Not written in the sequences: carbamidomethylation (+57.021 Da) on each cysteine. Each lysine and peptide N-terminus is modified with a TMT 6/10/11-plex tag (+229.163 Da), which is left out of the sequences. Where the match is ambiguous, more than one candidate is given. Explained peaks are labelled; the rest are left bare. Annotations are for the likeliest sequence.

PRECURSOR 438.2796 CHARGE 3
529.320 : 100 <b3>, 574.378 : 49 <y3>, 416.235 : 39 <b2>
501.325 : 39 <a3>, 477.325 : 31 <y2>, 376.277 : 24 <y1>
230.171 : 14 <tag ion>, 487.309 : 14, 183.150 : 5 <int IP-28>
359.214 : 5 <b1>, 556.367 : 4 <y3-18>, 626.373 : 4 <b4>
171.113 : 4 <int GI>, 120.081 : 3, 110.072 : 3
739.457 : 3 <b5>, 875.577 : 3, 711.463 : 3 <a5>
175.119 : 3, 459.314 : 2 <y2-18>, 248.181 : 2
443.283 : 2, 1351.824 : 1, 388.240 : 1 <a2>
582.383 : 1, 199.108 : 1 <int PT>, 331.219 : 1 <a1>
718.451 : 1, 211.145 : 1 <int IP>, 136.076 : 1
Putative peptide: EGIPLPTK - 99%
Modifications: only the fixed ones | Monoisotopic mass: 1311.8168 Da | Matched intensity: 91% | Protein: Large ribosomal subunit protein uL11m (MRPL11, Q9Y3B7) | Position in protein: 62-69 | Neutral mass: 1311.817 Da

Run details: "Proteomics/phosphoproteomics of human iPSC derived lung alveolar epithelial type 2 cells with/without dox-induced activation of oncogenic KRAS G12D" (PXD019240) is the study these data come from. Species of origin: Homo sapiens. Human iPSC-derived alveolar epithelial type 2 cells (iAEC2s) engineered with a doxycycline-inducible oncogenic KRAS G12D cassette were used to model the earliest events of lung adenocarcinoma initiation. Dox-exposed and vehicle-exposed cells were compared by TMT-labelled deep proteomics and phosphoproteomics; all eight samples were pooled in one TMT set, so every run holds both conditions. Proteolysis was carried out with trypsin. Acquisition was done on Q Exactive HF-X. Fragment m/z values are singly charged equivalents where a charge could be assigned, and as recorded otherwise.